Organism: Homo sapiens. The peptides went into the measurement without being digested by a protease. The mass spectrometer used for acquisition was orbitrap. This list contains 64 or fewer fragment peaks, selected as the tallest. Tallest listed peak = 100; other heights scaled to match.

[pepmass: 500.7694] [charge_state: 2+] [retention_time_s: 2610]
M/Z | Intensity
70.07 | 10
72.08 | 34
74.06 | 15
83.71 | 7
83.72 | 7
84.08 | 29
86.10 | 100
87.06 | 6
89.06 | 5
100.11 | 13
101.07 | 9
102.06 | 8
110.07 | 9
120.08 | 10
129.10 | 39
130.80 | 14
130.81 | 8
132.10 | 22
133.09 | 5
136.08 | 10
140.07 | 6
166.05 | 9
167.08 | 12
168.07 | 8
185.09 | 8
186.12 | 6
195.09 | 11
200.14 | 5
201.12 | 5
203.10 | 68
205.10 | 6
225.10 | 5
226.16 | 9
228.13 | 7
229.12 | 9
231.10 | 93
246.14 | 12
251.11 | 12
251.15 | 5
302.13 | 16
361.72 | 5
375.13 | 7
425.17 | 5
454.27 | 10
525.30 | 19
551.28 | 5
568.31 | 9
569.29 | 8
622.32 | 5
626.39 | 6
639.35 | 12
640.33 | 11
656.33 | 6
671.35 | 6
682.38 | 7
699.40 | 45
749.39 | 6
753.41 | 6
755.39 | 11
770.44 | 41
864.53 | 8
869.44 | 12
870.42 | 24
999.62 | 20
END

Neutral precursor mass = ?
Subtract 1.00728 from the m/z and multiply the result by 2: 999.524 Da.

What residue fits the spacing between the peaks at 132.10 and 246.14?
The observed gap, 114.04, agrees with the residue mass of asparagine (N), 114.04.

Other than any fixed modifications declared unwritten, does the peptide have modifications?
None to report.

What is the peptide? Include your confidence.
- TEAPKEVNI (confidence 0.99)

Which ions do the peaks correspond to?
70.07 [imm. P]; 72.08 [imm. V]; 74.06 [a1]; 84.08 [imm. K-NH3]; 86.10 [imm. L/I]; 87.06 [imm. N]; 102.06 [imm. E]; 132.10 [y1]; 203.10 [a2]; 226.16 [internal PK]; 228.13 [y2-H2O]; 229.12 [y2-NH3]; 231.10 [b2]; 246.14 [y2]; 302.13 [b3]; 454.27 [internal PKEV]; 568.31 [internal PKEVN]; 656.33 [b6]; 682.38 [y6-NH3]; 699.40 [y6]; 753.41 [y7-NH3]; 755.39 [b7]; 770.44 [y7]; 869.44 [b8]

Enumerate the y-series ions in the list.
y1, y2, y6 and y7.